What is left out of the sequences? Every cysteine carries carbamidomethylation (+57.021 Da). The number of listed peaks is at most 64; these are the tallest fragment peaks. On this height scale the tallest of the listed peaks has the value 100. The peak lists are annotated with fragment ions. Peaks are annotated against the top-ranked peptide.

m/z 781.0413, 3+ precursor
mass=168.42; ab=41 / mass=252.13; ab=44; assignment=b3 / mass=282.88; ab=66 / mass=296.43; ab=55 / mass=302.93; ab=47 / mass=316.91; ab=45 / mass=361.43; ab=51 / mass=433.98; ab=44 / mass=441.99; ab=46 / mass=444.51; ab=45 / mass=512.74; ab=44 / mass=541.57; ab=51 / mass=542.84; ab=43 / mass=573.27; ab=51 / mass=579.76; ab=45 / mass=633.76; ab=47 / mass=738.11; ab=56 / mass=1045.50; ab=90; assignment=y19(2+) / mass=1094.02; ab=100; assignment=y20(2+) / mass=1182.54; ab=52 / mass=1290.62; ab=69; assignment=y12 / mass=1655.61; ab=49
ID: GPPPNLSDCIGNVDSRAESIDK 0.60

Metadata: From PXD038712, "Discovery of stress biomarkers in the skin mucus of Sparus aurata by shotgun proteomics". Sample origin: Sparus aurata. Sample conditions: material: skin mucus; treatment: hypoxia. The peptides come from proteins digested with trypsin. For these measurements the instrument was Q Exactive.